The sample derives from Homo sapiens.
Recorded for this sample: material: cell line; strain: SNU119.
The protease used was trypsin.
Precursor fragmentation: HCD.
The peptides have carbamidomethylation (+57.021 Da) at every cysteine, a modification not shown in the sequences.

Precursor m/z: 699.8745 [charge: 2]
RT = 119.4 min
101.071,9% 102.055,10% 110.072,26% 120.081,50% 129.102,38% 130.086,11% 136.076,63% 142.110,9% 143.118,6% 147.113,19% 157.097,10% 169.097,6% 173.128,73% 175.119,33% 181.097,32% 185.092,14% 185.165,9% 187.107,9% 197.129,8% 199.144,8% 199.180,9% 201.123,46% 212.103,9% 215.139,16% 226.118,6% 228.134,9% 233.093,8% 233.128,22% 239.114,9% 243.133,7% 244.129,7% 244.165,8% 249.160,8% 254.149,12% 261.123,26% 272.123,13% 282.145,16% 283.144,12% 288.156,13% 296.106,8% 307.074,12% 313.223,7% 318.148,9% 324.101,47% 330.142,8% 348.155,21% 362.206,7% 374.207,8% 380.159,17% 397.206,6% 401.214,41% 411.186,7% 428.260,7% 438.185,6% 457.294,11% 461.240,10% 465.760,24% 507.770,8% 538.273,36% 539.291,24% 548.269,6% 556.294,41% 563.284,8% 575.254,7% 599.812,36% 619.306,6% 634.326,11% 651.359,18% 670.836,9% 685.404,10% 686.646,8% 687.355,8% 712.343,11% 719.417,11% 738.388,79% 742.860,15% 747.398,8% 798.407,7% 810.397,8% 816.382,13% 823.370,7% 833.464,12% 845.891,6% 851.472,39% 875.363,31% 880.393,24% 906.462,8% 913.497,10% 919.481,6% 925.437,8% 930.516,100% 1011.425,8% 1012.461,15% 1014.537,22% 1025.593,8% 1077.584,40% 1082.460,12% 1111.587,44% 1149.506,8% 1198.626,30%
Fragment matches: 102.055 E immonium, 110.072 H immonium, 136.076 Y immonium, 157.097 SP-CO internal, 169.097 VS-H2O internal, 173.128 a_2+, 175.119 y_1+, 185.092 SP internal, 187.107 VS internal, 201.123 b_2+, 233.128 PY-CO internal, 261.123 PY internal, 288.156 b_3+, 330.142 SPY-H2O internal, 348.155 SPY internal, 374.207 PYI internal, 401.214 y_3+, 461.240 SPYI internal, 507.770 y_8++, 538.273 y_4+, 539.291 b_10-H2O++, 548.269 b_5+, 556.294 y_9++, 599.812 y_10++, 634.326 y_5-NH3+, 651.359 y_5+, 738.388 y_6+, 833.464 y_7-H2O+, 851.472 y_7+, 1014.537 y_8+, 1111.587 y_9+, 1198.626 y_10+
Proposed peptide: TVSPYISIHPER
Conf.: secure
Other possibilities: none found
Mods: none
Calculated monoisotopic mass: 1397.7303 Da
Precursor error: +3.0 ppm
Share of listed intensity explained: 47%
From protein: Integrin beta-8 (ITGB8, P26012)
Protein positions: 195-206
Observed mass: 1397.734 Da
Order not shown by the fragments: T1-V2, P10-E11